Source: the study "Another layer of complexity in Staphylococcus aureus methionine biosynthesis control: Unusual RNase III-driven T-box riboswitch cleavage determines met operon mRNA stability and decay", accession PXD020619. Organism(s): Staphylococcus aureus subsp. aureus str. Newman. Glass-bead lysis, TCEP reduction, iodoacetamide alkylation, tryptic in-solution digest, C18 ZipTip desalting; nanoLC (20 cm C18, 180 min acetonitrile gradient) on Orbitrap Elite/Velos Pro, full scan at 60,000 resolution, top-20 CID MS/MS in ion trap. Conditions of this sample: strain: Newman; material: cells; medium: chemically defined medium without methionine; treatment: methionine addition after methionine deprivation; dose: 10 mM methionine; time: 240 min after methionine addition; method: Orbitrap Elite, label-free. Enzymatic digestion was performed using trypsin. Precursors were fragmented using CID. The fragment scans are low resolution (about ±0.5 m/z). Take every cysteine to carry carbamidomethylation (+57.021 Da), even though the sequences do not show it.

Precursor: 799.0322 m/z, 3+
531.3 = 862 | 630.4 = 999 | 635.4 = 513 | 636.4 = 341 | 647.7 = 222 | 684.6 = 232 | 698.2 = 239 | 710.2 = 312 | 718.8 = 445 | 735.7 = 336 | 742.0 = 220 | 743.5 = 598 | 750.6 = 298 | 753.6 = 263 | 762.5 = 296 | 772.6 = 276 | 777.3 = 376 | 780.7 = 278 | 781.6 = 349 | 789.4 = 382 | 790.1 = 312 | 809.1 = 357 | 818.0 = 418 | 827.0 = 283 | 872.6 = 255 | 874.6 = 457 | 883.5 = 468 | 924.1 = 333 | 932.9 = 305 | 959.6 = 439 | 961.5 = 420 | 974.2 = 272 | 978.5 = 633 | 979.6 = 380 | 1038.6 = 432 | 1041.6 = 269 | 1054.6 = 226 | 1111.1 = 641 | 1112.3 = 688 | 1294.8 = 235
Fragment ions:
531.3: y4
630.4: y5 +V
743.5: y6 +L
872.6: y7 +E
959.6: y8 +S
809.1: y14^2+
974.2: y17^2+ +NSE
1038.6: y18^2+ +E
1112.3: y19^2+ +F
742.0: y19^3+
718.8: b13^2+
762.5: b14^2+ +S
827.0: b15^2+ +E
883.5: b16^2+ +L
932.9: b17^2+ +V
1054.6: b19^2+ +DQ
1111.1: b20^2+ +I
753.6: b14-18^2+
Ranking:
* TAFENSEHGYGNESELVDQIR (99%)
PTMs: none
Molecular formula: C101H151N29O39
Intensity explained: 51%
Observed mass: 2394.075 Da
Stretches of unproven order: T1-A2, N5-E7, H8-E13, D18-Q19